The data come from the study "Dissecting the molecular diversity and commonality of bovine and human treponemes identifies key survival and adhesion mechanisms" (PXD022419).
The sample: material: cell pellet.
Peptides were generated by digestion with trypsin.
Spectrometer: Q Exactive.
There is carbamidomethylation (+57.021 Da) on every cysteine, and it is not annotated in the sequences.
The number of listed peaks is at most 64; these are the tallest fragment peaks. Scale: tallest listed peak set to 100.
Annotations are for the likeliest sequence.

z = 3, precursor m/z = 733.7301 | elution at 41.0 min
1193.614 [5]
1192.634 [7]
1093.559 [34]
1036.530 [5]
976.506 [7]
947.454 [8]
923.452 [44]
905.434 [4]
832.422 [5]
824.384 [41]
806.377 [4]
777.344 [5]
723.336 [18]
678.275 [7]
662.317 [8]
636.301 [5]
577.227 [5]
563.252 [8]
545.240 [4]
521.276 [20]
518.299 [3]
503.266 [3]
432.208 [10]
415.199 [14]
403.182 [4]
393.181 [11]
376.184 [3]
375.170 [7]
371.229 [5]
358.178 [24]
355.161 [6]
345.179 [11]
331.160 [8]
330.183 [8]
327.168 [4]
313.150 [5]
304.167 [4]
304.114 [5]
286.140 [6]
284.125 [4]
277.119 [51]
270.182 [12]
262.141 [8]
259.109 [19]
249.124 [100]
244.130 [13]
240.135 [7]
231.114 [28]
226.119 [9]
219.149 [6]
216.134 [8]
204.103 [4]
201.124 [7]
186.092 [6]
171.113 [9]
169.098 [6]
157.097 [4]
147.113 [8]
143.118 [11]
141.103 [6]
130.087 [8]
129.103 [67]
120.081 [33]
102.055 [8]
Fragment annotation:
147.113: y1
976.506: y9
216.134: b2
345.179: b3
129.103: y1-H2O
130.087: y1-NH3
327.168: b3-H2O
1093.559: b11-NH3
102.055: imm E
120.081: imm F
Top candidate: SKEPAAPAKETLPADAIFSQK
Certainty: uncertain
Neutral mass: 2198.168 Da